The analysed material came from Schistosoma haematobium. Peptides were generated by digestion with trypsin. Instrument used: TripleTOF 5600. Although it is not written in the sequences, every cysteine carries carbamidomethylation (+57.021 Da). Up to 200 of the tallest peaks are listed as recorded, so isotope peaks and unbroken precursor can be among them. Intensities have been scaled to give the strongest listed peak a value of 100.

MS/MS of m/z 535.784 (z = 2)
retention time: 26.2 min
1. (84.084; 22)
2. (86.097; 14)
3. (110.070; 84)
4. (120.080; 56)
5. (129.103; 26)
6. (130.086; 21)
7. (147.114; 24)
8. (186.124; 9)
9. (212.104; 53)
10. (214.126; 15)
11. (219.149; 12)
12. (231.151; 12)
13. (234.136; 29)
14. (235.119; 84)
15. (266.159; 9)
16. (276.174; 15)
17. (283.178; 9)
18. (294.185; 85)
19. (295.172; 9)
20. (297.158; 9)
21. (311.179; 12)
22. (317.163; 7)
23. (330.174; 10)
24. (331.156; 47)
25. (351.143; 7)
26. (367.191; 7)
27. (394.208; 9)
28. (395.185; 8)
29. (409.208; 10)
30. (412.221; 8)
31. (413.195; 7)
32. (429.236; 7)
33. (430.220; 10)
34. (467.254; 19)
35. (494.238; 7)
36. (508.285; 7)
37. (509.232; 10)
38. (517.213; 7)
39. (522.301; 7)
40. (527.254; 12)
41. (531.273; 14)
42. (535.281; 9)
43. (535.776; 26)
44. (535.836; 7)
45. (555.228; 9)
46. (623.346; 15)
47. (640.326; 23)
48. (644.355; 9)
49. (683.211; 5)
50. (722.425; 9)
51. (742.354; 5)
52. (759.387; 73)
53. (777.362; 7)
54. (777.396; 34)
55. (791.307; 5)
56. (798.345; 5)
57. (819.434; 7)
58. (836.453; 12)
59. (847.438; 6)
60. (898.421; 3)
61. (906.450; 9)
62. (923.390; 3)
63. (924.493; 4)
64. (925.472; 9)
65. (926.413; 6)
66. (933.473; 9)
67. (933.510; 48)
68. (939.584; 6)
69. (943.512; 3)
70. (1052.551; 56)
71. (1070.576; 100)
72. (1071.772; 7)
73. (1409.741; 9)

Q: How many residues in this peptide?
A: 9 residues in total.

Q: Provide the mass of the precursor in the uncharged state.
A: Computed: 1069.553 Da. Method: (m/z − 1.00728) × 2.

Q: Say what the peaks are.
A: parent at 1070.58 | y2 at 294.19 | immonium H at 110.07 | b2 at 235.12 | b7-18 at 759.39 | immonium F at 120.08 | internal PN at 212.10 | y8 at 933.51 | b3-18 at 331.16 | b7 at 777.40 | y1-18 at 129.10 | y1 at 147.11 | internal PNVTLD at 640.33 | immonium K-17 at 84.08 | y1-17 at 130.09 | y8^2+ at 467.25 | y2-18 at 276.17 | y5 at 623.35 | b5-18 at 531.27 | immonium L/I at 86.10 | internal PNV at 311.18 | parent-17^2+ at 527.25 | y7 at 836.45 | b4-18 at 430.22 | internal TLD at 330.17 | y3 at 409.21 | y6 at 722.43 | b8-18 at 906.45 | b6-18 at 644.36 | internal PNVT at 412.22 | y7-17 at 819.43 | internal VTLD at 429.24 | y4 at 522.30 | b8 at 924.49

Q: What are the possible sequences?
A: HPNVTLDFK
Est. probability: 0.99

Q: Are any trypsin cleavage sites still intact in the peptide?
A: The peptide contains none.

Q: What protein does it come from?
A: High mobility group (HMGB2_1, A0A094ZHI8), residues 30 to 38; the same sequence is also encoded elsewhere (other genes: 1).

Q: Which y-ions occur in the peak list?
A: y1, y2, y3, y4, y5, y6, y7 and y8.